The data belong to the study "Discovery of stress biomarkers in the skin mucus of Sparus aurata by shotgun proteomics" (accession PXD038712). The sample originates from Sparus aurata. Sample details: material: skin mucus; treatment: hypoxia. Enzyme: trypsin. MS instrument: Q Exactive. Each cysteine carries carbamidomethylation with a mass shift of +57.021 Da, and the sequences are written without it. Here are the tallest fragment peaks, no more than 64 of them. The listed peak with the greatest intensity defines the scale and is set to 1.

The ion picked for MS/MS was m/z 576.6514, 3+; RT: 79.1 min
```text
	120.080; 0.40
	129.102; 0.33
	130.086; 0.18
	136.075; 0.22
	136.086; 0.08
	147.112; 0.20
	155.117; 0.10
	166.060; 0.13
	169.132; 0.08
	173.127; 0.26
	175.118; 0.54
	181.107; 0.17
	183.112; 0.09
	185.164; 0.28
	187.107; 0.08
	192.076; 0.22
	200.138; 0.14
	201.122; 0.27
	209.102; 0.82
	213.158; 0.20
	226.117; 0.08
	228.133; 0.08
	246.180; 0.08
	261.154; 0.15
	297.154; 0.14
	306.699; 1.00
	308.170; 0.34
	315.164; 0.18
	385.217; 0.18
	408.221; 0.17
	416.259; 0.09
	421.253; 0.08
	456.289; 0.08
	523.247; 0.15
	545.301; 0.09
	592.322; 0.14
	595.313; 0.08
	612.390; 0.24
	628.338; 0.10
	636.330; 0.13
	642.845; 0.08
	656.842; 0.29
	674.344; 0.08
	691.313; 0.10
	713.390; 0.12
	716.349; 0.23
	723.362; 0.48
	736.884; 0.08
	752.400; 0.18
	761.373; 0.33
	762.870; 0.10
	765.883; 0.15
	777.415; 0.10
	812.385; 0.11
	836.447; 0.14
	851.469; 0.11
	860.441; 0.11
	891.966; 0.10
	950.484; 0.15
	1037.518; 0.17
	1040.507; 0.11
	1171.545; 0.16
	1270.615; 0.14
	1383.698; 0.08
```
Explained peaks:
  175.118 y1 +R
  416.259 y3 +LQ
  545.301 y4 +E
  674.344 y5 +E
  761.373 y6 +S
  860.441 y7 +V
  736.884 y12++
  385.217 b6++
  592.322 b10++
  656.842 b11++ +E
  713.390 b12++ +L
  777.415 b13++ +Q
  120.080 b2-NH3++
  752.400 b6-NH3
  851.469 b7-NH3
Interpretation: VRDRLEVVSEELQR 0.99
Modifications: none
Monoisotopic mass: 1726.9326 Da
Precursor mass error: -0.1 ppm
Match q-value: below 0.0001
Protein: Rapunzel 4 (rpz4, A0A671W923)
Position in protein: 70-83
Species: Sparus aurata
Observed mass: 1726.932 Da
Order not fixed by the main ion series: V1-R2, D3-E6